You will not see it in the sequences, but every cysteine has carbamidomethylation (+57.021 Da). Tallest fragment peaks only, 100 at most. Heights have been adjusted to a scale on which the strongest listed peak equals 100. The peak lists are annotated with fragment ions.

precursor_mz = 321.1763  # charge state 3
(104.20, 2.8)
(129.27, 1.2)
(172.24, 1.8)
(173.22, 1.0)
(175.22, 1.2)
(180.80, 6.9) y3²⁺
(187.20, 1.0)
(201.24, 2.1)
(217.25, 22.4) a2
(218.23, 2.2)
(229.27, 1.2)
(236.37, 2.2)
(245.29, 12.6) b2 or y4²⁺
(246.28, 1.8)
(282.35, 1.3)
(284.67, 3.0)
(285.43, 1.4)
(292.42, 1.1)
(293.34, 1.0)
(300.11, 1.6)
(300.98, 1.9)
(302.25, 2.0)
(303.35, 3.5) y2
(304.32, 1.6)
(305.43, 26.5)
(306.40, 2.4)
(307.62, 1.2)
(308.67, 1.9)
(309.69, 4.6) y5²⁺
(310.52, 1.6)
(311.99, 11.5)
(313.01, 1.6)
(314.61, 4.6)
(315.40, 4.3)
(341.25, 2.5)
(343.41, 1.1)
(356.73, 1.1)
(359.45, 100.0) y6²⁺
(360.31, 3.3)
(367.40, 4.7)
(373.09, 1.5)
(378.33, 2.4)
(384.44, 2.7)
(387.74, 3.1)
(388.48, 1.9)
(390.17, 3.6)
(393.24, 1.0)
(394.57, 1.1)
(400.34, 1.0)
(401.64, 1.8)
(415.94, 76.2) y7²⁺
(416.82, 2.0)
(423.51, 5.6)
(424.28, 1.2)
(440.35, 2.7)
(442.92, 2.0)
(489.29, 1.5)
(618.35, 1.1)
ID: MIVEEGKR
Est. probability: 99%
Mods: none
Calculated mass: 960.5063 Da
Matched intensity: 62%
Order not shown by the fragments: K7-R8

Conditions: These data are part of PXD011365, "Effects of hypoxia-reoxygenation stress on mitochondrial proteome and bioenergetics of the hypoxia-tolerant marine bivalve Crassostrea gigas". The material is from Magallana gigas. Recorded for this sample: material: gill mitochondria; extract: phosphoprotein-enriched mitochondrial proteins. The proteins underwent trypsin digestion. Fragment m/z values are accurate only to about 0.5.